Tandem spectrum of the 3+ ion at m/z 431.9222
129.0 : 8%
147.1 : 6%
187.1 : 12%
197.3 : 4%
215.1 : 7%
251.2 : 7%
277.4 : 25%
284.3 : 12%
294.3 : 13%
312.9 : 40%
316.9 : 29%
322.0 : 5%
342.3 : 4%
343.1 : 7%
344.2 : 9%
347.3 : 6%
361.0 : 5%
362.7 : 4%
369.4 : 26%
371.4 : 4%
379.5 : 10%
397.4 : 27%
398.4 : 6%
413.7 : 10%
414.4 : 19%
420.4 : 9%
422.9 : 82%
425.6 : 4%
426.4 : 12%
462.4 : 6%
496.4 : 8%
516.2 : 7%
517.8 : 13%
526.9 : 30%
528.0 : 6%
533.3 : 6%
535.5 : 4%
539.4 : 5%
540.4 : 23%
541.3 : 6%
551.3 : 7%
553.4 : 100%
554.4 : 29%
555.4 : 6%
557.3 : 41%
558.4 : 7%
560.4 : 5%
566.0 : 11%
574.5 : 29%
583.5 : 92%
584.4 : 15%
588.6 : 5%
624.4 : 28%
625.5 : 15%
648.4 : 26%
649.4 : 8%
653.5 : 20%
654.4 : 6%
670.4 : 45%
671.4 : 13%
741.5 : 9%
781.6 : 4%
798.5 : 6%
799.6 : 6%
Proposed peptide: KIEGELAGVLHK - 0.99
Mods: none
Formula: C58H100N16O17
Theoretical neutral mass: 1292.7452 Da
Mass error: -0.4 ppm
Intensity explained: 59%
Bonds covered: 10 of 11
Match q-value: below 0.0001
Measured neutral mass: 1292.745 Da
Order not shown by the fragments: G4-E5
Identified fragments:
129.0 : 8% = unknown
147.1 : 6% = y1
187.1 : 12% = unknown
197.3 : 4% = unknown
215.1 : 7% = unknown
251.2 : 7% = unknown
277.4 : 25% = y5^2+
284.3 : 12% = y2
294.3 : 13% = unknown
312.9 : 40% = y6^2+
316.9 : 29% = unknown
322.0 : 5% = unknown
342.3 : 4% = unknown
343.1 : 7% = unknown
344.2 : 9% = unknown
347.3 : 6% = unknown
361.0 : 5% = unknown
362.7 : 4% = unknown
369.4 : 26% = y7^2+
371.4 : 4% = unknown
379.5 : 10% = unknown
397.4 : 27% = y3
398.4 : 6% = y3 M+1
413.7 : 10% = unknown
414.4 : 19% = unknown
420.4 : 9% = unknown
422.9 : 82% = unknown
425.6 : 4% = unknown
426.4 : 12% = unknown
462.4 : 6% = y9^2+
496.4 : 8% = y4
516.2 : 7% = unknown
517.8 : 13% = y10-18^2+
526.9 : 30% = y10^2+
528.0 : 6% = unknown
533.3 : 6% = unknown
535.5 : 4% = y5-18
539.4 : 5% = b5-18
540.4 : 23% = unknown
541.3 : 6% = unknown
551.3 : 7% = unknown
553.4 : 100% = y5
554.4 : 29% = y5 M+1
555.4 : 6% = unknown
557.3 : 41% = b5
558.4 : 7% = b5 M+1
560.4 : 5% = unknown
566.0 : 11% = unknown
574.5 : 29% = b11^2+ or y11-18^2+
583.5 : 92% = y11^2+
584.4 : 15% = unknown
588.6 : 5% = unknown
624.4 : 28% = y6
625.5 : 15% = y6 M+1
648.4 : 26% = unknown
649.4 : 8% = unknown
653.5 : 20% = unknown
654.4 : 6% = unknown
670.4 : 45% = b6
671.4 : 13% = b6 M+1
741.5 : 9% = b7
781.6 : 4% = unknown
798.5 : 6% = b8
799.6 : 6% = unknown

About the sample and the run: Species in the dataset: Bathymodiolus thermophilus and Bathymodiolus azoricus. Sample details: material: gill tissue. Protein cleavage by trypsin. Fragment tolerance: 0.5 m/z.